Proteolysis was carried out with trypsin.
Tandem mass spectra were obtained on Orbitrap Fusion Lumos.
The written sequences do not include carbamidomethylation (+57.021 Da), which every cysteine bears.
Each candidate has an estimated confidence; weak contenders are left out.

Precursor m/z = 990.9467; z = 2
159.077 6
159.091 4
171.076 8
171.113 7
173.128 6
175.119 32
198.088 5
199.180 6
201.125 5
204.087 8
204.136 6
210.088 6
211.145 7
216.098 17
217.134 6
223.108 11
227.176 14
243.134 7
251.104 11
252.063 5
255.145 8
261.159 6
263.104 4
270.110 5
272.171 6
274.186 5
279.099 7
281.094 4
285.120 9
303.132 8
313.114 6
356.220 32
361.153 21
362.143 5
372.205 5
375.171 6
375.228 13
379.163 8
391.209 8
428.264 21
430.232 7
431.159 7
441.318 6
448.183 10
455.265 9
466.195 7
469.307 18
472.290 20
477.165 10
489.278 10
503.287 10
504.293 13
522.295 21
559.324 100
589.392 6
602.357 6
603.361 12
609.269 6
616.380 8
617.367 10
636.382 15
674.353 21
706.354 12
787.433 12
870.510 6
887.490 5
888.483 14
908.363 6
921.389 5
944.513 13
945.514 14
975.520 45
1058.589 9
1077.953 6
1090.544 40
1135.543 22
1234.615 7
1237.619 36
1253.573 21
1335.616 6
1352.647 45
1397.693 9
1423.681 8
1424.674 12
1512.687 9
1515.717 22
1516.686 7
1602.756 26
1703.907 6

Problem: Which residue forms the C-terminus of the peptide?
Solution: Arginine, i.e. R.

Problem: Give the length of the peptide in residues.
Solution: 17 amino acid residues.

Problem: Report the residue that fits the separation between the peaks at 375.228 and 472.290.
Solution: Measured gap 97.062 versus residue mass 97.053: a match to proline (P).

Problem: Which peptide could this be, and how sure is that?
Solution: FSQSYDYDSTLDSPTVR
Est. probability: 99%
Next best: none found

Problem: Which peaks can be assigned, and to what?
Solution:
- y1, 175.119
- y2, 274.186
- internal SQS-H2O, 285.120
- internal SQS, 303.132
- internal QSY-H2O, 361.153
- y3, 375.228
- internal QSY, 379.163
- y4-NH3, 455.265
- internal SQSY, 466.195
- y4, 472.290
- y5, 559.324
- y6, 674.353
- y7, 787.433
- y8, 888.483
- y9, 975.520
- y10, 1090.544

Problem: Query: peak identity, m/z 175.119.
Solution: m/z 175.119 is y1: the last residue (R), charge 1+.

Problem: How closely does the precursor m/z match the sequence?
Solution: Calculation gives m/z 990.9447, hence an error of +2.0 ppm.